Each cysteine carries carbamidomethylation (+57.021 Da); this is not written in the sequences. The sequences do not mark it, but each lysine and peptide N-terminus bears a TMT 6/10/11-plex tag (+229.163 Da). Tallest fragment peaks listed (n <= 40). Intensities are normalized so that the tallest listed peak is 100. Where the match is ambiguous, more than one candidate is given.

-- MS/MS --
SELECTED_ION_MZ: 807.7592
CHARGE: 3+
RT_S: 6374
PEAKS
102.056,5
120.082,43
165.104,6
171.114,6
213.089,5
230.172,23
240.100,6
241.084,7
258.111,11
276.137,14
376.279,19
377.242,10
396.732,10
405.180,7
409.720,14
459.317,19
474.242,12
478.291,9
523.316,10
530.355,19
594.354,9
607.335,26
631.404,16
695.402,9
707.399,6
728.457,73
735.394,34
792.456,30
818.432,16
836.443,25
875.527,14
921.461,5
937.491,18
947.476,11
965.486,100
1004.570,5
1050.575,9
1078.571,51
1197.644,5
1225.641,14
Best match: FTEQTELFQEFPTAM(ox)K
Estimated confidence: 0.99
Modifications: oxidation on M15
Bond coverage: 13 of 15
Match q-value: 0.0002
Observed mass: 2420.256 Da
Matched peaks: 102.056 (Imm-E); 120.082 (Imm-F); 230.172 (whole tag); 240.100 (int. EQ-H2O); 258.111 (int. EQ); 276.137 (int. FQ); 376.279 (y1); 377.242 (b1); 396.732 (y5 2+); 405.180 (int. FQE); 459.317 (y2-CH4SO); 478.291 (b2); 523.316 (y2); 530.355 (y3-CH4SO); 594.354 (y3); 607.335 (b3); 631.404 (y4-CH4SO); 695.402 (y4); 707.399 (a4); 728.457 (y5-CH4SO); 735.394 (b4); 792.456 (y5); 818.432 (b5-H2O); 836.443 (b5); 875.527 (y6-CH4SO); 937.491 (a6); 947.476 (b6-H2O); 965.486 (b6); 1004.570 (y7-CH4SO); 1050.575 (a7); 1078.571 (b7); 1197.644 (a8); 1225.641 (b8)

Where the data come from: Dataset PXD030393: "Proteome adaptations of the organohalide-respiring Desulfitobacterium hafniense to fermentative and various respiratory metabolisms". Sampled organism(s): Desulfitobacterium hafniense DCB-2. Sample conditions: strain: DCB-2; material: cells; extract: OFF-Gel peptide fraction; fraction: 01. Peptides were generated by digestion with trypsin. Fragmentation: HCD; instrument: Orbitrap Fusion Lumos.